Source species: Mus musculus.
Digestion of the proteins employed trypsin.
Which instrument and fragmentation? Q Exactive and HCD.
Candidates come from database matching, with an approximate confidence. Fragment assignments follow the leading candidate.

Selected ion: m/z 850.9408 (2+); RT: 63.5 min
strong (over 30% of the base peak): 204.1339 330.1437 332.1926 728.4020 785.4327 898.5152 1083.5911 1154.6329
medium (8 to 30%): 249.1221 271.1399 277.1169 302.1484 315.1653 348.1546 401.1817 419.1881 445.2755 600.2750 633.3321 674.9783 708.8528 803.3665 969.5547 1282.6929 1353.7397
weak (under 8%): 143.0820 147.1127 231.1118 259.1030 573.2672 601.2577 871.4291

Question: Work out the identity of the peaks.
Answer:
* 785.4327 = y7
* 1154.6329 = y11
* 898.5152 = y8
* 1083.5911 = y10
* 204.1339 = y2
* 330.1437 = b3-H2O
* 332.1926 = y3
* 728.4020 = y6
* 348.1546 = b3
* 277.1169 = b2
* 1282.6929 = y12
* 969.5547 = y9
* 249.1221 = a2
* 1353.7397 = y13
* 445.2755 = y4
* 419.1881 = b4
* 803.3665 = b8
* 401.1817 = b4-H2O
* 271.1399 = internal-AAQ
* 315.1653 = y3-NH3
* 600.2750 = b6-H2O
* 633.3321 = y12-NH3 2+
* 601.2577 = b6-NH3
* 147.1127 = y1
* 143.0820 = internal-AA
* 259.1030 = b2-H2O

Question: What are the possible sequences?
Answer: Q(deam)FAAQANAIGPWIQGK
Confidence: very high
Other possibilities: -

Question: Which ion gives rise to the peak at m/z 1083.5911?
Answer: The m/z 1083.5911 peak is y10, meaning the last 10 residues (NAIGPWIQGK), charge 1+.

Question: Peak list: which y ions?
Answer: y1, y2, y3, y4, y6, y7, y8, y9, y10, y11, y12 and y13.

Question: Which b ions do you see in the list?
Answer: b2, b3, b4 and b8.

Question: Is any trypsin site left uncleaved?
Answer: None present.